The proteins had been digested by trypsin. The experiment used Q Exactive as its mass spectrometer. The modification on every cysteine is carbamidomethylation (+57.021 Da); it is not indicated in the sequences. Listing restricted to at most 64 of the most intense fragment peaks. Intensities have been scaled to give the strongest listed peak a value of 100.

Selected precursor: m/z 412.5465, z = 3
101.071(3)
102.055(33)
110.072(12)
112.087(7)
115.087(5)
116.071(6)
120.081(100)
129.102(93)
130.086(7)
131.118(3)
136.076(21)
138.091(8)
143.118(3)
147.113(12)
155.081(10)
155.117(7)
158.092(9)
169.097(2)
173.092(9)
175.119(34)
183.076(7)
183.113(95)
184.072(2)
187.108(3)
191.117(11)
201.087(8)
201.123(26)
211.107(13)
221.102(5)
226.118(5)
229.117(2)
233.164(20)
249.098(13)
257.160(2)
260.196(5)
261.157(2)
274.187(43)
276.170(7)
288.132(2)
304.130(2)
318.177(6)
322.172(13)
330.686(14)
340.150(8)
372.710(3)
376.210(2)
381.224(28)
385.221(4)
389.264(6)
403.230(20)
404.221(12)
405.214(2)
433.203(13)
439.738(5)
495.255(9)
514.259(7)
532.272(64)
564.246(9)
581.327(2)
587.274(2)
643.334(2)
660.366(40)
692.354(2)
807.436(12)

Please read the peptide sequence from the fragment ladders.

Precursor (3+) at m/z 412.5465: neutral mass 1234.618 Da.

y ions read from the C-terminal end; the starting point is water plus a proton (19.018):
y1 175.119: +156.101 = R
y2 274.187: +99.068 = V
y3 403.230: +129.043 = E
y4 532.272: +129.042 = E
y5 660.366: +128.094 = K
y6 807.436: +147.070 = F
Gap between the last y ion and the whole peptide (MH+): 428.19 = unidentified residues

Together the steps give {428.19}FKEEVR, with each open stretch written as its mass.

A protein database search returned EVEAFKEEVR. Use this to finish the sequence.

- EVEA: calculated 428.191, observed 428.19
The whole peptide comes to 1234.619 Da, against 1234.618 measured.

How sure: 99%
Explained peaks: 120.081 F immonium, 532.272 y4, 274.187 y2, 660.366 y5, 175.119 y1, 102.055 a1, 201.123 a2, 403.230 y3, 330.686 y5++, 322.172 y5-NH3++, 211.107 b2-H2O, 807.436 y6, 404.221 y6++, 495.255 y8-H2O++, 158.092 y1-NH3, 173.092 int. EA-CO, 340.150 b3-H2O, 201.087 int. EA, 183.076 int. EA-H2O, 276.170 int. FK, 514.259 y4-H2O, 112.087 R-NH3 immonium, 439.738 y7++, 385.221 y3-H2O, 229.117 b2, 405.214 int. FKE, 643.334 y5-NH3, 257.160 y2-NH3